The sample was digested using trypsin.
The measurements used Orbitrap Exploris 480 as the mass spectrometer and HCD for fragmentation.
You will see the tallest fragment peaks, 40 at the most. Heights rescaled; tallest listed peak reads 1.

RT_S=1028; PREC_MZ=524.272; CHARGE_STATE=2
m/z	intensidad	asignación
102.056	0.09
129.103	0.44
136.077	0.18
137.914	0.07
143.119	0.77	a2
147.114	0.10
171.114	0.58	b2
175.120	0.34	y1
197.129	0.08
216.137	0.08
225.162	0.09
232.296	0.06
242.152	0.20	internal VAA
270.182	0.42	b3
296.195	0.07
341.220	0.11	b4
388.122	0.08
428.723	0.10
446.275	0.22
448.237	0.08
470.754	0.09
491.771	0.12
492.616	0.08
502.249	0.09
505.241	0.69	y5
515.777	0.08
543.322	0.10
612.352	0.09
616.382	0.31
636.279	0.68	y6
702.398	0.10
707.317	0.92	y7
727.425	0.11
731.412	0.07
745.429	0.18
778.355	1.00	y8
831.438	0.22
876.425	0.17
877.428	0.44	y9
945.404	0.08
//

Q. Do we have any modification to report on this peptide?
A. Nope.

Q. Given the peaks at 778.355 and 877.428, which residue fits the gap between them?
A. It works out to 99.073, which fits valine (V) (residue mass 99.068).

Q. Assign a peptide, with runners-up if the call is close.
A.
  GIVAAMGSADR [99%]